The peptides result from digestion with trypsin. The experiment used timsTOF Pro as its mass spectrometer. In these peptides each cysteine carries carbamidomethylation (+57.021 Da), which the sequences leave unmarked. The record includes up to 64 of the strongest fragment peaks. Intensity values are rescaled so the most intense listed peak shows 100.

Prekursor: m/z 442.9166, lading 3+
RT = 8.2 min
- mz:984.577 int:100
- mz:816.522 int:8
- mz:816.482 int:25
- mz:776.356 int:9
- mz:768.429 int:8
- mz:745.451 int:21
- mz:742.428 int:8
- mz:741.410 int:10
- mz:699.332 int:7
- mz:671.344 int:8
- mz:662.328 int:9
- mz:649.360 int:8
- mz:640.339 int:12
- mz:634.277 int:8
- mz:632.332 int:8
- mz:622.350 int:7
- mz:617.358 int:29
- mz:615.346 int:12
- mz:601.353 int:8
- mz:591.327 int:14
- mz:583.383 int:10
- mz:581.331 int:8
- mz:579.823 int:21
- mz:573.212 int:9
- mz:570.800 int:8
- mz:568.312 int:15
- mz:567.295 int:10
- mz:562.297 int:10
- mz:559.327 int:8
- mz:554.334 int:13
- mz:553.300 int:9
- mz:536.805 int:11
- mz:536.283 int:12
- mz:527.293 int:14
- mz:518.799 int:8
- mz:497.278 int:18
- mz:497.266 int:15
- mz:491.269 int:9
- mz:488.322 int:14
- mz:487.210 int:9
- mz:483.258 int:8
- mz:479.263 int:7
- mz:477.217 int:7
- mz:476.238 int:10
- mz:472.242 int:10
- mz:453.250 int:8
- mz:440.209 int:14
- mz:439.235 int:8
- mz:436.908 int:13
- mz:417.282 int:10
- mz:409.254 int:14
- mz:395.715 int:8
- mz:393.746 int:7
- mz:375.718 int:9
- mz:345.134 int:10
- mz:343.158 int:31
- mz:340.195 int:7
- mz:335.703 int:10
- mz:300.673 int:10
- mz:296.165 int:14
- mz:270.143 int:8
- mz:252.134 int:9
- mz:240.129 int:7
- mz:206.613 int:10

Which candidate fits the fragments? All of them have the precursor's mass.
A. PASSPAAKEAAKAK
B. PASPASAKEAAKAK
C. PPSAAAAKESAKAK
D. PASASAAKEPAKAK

PASSPAAKEAAKAK, labeled A.

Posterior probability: 99%
Peak identities: 984.58 [y10], 343.16 [b4], 617.36 [y6], 816.48 [y8], 745.45 [y7], 579.82 [y12^2], 497.27 [PAAKE internal], 440.21 [b5], 488.32 [y5], 527.29 [y11-H2O^2], 436.91 [p-H2O^3], 615.35 [y13^2], 417.28 [y4], 300.67 [y6-NH3^2]